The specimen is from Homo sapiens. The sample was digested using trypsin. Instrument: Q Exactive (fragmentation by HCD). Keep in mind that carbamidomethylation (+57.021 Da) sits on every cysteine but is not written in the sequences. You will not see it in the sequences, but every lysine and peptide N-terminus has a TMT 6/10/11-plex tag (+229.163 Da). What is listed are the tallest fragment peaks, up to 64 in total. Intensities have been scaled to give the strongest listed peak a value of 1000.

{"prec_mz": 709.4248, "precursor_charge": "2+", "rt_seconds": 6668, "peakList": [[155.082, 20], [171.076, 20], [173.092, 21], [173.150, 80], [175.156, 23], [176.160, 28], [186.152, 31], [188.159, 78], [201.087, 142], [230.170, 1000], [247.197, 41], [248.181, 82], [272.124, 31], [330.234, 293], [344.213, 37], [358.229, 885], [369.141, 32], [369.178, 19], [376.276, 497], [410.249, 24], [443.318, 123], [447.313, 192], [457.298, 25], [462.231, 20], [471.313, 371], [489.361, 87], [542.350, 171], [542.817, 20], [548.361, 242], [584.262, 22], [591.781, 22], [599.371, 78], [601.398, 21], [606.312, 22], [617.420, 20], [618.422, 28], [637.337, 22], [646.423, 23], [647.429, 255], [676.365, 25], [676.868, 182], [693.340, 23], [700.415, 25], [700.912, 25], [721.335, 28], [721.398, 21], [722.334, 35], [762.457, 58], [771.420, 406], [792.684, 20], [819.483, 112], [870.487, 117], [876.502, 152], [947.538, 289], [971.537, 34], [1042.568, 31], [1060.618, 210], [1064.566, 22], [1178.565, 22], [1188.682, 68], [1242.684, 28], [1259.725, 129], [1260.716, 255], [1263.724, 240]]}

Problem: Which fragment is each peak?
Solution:
* 230.170 = intact tag
* 358.229 = b1
* 376.276 = y1
* 771.420 = b6
* 471.313 = b2
* 330.234 = a1
* 947.538 = y8
* 647.429 = y4
* 548.361 = y3
* 1060.618 = y9
* 447.313 = y2
* 542.350 = b3
* 876.502 = y7
* 443.318 = a2
* 870.487 = b7
* 819.483 = y6
* 599.371 = b4
* 762.457 = y5
* 971.537 = b8
* 1042.568 = b9
* 272.124 = int GDV
* 700.912 = parent-NH3²⁺
* 700.415 = parent-H2O²⁺
* 173.092 = int TA
* 155.082 = int TA-H2O

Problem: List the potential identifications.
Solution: QIAGGDVTAK 99%

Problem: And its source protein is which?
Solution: Isoform 2 of Integrator complex subunit 3 (INTS3, Q68E01-2), residues 170 to 179.

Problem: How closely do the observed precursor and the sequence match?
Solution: m/z calculated: 709.4244. Resulting error: +0.6 ppm.

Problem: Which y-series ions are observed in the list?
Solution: y1, y2, y3, y4, y5, y6, y7, y8 and y9.

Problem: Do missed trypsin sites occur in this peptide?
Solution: No, none.